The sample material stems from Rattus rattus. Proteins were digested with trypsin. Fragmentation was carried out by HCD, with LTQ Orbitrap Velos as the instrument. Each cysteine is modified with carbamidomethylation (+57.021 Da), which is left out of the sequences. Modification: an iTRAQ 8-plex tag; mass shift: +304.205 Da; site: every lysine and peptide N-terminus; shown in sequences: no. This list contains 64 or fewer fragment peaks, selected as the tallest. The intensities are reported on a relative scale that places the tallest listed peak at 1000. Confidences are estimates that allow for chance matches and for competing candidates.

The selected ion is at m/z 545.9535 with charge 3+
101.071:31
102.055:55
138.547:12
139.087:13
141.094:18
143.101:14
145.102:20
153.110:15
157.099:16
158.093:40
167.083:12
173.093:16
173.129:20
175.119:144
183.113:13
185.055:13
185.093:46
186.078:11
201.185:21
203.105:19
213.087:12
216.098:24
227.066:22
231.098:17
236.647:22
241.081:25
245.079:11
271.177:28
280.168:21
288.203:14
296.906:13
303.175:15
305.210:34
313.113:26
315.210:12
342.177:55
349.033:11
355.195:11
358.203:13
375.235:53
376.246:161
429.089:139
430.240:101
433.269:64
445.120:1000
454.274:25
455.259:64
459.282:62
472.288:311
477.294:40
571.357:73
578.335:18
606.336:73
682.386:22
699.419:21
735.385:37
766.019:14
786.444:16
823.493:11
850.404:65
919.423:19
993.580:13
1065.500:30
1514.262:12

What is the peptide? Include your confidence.
#1 ATEEDSQVPSIR (0.99)

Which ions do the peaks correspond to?
101.071	imm Q
102.055	imm E
158.093	y1-NH3
175.119	y1
236.647	y4++
271.177	y2-NH3
288.203	y2
305.210	whole tag
358.203	y3-NH3
375.235	y3
376.246	b1
454.274	y4-H2O
455.259	y4-NH3
459.282	b2-H2O
472.288	y4
477.294	b2
571.357	y5
606.336	b3
682.386	y6-NH3
699.419	y6
735.385	b4
786.444	y7
850.404	b5
919.423	b6-H2O
1065.500	b7

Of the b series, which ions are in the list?
b1, b2, b3, b4, b5 and b7.

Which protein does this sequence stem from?
Polypeptide N-acetylgalactosaminyltransferase 1 (Galnt1, Q10473, Rattus norvegicus), residues 527 to 538.

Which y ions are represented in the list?
y1, y2, y3, y4, y5, y6 and y7.